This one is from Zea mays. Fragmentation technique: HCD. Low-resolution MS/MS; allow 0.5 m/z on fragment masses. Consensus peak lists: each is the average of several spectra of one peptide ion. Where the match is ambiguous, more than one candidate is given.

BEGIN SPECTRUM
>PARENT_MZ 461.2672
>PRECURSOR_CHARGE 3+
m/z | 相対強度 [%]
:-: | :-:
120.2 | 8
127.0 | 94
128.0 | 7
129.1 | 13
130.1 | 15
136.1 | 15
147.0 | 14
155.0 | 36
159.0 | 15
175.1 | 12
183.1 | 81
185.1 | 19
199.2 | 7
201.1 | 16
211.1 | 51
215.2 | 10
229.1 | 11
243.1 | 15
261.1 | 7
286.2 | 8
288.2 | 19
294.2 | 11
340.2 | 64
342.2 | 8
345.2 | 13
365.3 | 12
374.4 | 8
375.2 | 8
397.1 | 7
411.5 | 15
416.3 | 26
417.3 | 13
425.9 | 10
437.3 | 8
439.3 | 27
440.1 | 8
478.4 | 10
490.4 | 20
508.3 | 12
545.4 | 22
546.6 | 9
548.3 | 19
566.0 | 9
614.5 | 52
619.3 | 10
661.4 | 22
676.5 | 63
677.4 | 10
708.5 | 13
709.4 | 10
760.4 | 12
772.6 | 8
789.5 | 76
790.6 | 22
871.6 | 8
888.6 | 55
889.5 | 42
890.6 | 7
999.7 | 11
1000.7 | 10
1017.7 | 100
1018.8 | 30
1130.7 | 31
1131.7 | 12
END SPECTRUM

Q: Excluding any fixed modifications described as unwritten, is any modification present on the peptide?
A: No, there is none to report.

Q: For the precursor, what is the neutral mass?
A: 1380.780 Da, calculated as (m/z − 1.00728) × 3.

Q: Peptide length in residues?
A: It has 12 residues.

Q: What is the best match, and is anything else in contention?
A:
1. GPPLEVLMELRK: confident

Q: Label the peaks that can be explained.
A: 127.0: a2, 129.1: y1-H2O, 130.1: y1-NH3, 147.0: y1, 155.0: b2, 288.2: b6-H2O++, 340.2: y8+++, 365.3: b4, 416.3: y3, 545.4: y4, 546.6: y4 iso1, 566.0: y9++, 614.5: y10++, 676.5: y5, 677.4: y5 iso1, 789.5: y6, 790.6: y6 iso1, 871.6: y7-NH3, 888.6: y7, 999.7: y8-H2O, 1017.7: y8, 1018.8: y8 iso1, 1130.7: y9, 1131.7: y9 iso1

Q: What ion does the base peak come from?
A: That's y8 at m/z 1017.7, in other words the last 8 residues (EVLMELRK), charge 1+.

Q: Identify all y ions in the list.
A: y1, y3, y4, y5, y6, y7, y8, y9 and y10.